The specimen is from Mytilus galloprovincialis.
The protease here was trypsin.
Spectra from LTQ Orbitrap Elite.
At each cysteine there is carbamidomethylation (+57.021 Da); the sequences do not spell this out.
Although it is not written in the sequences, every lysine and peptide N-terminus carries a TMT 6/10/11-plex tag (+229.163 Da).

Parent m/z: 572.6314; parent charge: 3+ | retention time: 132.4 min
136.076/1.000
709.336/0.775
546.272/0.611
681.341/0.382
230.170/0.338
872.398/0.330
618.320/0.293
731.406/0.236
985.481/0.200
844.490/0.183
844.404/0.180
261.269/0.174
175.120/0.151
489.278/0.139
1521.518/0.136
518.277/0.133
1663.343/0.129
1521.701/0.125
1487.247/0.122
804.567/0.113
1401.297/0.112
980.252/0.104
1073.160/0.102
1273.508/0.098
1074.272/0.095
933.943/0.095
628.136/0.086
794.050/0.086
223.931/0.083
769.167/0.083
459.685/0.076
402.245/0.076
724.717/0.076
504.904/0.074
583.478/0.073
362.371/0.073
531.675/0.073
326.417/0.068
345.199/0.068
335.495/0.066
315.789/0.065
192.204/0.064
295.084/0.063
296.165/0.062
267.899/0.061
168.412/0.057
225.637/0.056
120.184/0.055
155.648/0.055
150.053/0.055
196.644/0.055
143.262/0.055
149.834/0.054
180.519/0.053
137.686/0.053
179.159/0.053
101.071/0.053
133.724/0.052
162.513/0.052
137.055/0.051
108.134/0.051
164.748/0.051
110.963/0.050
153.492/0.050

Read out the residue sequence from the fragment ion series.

With m/z 572.6314 and charge 3+, the precursor has a neutral mass of 1714.872 Da.

From a start of water plus a proton (19.018), the y ions read from the C-terminal end:
y1 175.120: +156.102 = R
y3 402.245: +227.125 = a gap that could be A + R, or L/I + N, or Q + V
y4 489.278: +87.033 = S
y5 618.320: +129.042 = E
y6 731.406: +113.086 = L/I
y7 844.490: +113.084 = L/I
The whole peptide (MH+) lies 871.39 above the last y ion, matching a gap that this step does not resolve

b ions: N-terminus first, starting mass one proton (1.007):
b1 345.199: +344.192 = D with the terminal +229.16
b3 546.272: +201.073 = a gap that could be N + S
b4 709.336: +163.064 = Y
b5 872.398: +163.062 = Y
b6 985.481: +113.083 = L/I

So far the sequence reads D{201.073}YYLLES{227.125}R, with masses in place of the unread parts. Each L may be isoleucine.

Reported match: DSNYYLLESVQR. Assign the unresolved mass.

SN weighs 201.075, for the gap of 201.073.
VQ weighs 227.127, for the gap of 227.125.
Its calculated mass is 1714.873 Da, and the precursor gives 1714.872.

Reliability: near certain, 99%
Matched peaks:
- immonium Q, 101.071
- immonium Y, 136.076
- y1, 175.120
- whole tag, 230.170
- b1, 345.199
- y3, 402.245
- y4, 489.278
- a3, 518.277
- b3, 546.272
- y5, 618.320
- a4, 681.341
- b4, 709.336
- y6, 731.406
- a5, 844.404
- y7, 844.490
- b5, 872.398
- b6, 985.481